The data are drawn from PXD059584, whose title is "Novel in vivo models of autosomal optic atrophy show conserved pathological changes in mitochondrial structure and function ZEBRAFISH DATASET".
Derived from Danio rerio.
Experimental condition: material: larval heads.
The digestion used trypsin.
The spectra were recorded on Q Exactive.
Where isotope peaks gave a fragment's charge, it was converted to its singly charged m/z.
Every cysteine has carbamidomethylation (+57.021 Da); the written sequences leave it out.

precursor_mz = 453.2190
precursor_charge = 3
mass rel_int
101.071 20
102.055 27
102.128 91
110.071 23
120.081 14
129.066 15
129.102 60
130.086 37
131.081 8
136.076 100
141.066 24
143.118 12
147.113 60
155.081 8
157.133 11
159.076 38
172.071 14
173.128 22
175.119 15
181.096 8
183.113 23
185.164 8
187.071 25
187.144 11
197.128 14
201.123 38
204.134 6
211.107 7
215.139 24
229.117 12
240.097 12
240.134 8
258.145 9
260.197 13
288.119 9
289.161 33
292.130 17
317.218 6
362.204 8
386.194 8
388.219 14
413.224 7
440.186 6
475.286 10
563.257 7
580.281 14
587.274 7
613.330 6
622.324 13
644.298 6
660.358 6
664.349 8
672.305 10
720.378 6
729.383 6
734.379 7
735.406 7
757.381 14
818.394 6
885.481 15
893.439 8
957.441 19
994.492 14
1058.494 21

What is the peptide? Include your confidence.
  GEITGEVHM(ox)PSGK (99%)

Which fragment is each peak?
y1 (147.11); y2 (204.13); y4 (388.22); y7(2+) (386.19); y9 (957.44); y10 (1058.49); b2 (187.07); y1-H2O (129.10); y1-NH3 (130.09); y10-CH4SO (994.49); a2 (159.08); int TGE (288.12); imm E (102.06); imm H (110.07)

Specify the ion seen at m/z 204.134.
m/z 204.134, ion y2, the last 2 residues (GK), charge 1+.

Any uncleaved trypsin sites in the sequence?
Missed sites: 0.

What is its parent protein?
Filamin-C isoform X1 (flncb, A0AC58J9J5), residues 1844 to 1856 (shared; other genes: 1).